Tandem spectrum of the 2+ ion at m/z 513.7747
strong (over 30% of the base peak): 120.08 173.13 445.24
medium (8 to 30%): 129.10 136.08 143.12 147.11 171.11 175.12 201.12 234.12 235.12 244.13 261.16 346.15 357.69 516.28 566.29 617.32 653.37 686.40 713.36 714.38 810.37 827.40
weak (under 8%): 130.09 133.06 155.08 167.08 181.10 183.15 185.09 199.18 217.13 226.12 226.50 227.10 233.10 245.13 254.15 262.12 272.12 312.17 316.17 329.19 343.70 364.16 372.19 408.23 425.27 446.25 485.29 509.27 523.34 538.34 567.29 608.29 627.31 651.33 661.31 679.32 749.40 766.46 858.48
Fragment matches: 175.12 = y1+ +R; 312.17 = y2+ +H; 425.27 = y3+ +L; 538.34 = y4+ +I; 653.37 = y5+ +D; 766.46 = y6+ +L; 233.10 = a2+
Possible identities:
1. EMLDILHR: fairly high, 90%
PTMs: none
Chemical formula: C44H75N13O13S
Theoretical neutral mass: 1025.5328 Da
Precursor mass error: +2.0 ppm
Intensity explained: 7%
Backbone bonds with an ion: 6 of 7
Precursor neutral mass: 1025.535 Da
Cleavage: one end was not made by the enzyme
Residues whose order the peaks leave open: E1-M2

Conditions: The specimen is from Sporothrix sp. Digested with trypsin. Mass spectrometer: Orbitrap Exploris 480. Fragmentation method: HCD.